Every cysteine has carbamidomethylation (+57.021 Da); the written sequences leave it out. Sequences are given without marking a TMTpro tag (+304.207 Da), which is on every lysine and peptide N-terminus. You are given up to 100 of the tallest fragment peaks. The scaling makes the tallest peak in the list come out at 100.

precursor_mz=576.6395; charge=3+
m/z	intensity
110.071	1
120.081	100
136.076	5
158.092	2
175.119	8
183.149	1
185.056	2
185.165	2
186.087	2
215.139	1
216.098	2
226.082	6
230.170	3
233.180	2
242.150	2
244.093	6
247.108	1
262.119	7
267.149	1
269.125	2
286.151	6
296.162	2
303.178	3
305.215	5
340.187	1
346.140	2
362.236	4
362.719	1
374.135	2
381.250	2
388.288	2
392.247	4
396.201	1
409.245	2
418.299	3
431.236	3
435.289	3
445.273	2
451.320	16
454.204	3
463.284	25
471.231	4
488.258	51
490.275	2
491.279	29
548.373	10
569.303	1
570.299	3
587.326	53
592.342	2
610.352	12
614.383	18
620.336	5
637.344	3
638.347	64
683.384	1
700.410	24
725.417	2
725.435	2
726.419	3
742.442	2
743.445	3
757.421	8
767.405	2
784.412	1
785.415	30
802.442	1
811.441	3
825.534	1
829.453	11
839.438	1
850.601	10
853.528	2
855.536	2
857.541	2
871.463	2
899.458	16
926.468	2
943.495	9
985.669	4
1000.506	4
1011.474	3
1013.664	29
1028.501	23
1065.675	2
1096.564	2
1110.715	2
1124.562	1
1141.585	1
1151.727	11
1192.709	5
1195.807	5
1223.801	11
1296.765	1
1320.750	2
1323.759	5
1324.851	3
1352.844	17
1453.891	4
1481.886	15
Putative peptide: GEFFNELVGQQR
Est. probability: 99%
PTMs: only the fixed ones
Chemical formula: C71[13C]7H119N19[15N]2O23
Explained intensity: 68%
Bonds covered: 11 of 11
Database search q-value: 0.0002
Order taken from the database: none
Identified fragments: Imm-F = 120.081 | y1-NH3 = 158.092 | y1 = 175.119 | int GQ = 186.087 | int NE-CO = 216.098 | int NE-H2O = 226.082 | int NE = 244.093 | int FN = 262.119 | y2-NH3 = 286.151 | y2 = 303.178 | intact tag = 305.215 | b1 = 362.236 | y3 = 431.236 | a2 = 463.284 | y4-NH3 = 471.231 | y4 = 488.258 | b2 = 491.279 | y5-NH3 = 570.299 | y5 = 587.326 | a3 = 610.352 | b3-H2O = 620.336 | b3 = 638.347 | y6-NH3 = 683.384 | y6 = 700.410 | a4 = 757.421 | b4-H2O = 767.405 | b4 = 785.415 | y7-H2O = 811.441 | y7 = 829.453 | a5 = 871.463 | b5 = 899.458 | y8-NH3 = 926.468 | y8 = 943.495 | a6 = 1000.506 | b6-NH3 = 1011.474 | b6 = 1028.501 | b7-NH3 = 1124.562 | b7 = 1141.585

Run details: Sample origin: Rattus norvegicus. Sample details: material: hippocampus; time: aged (70 weeks old at start); tmt mix: ethanol gavage and water gavage rats; fraction: 4. The peptides come from proteins digested with trypsin. Tandem mass spectra were obtained on Q Exactive HF.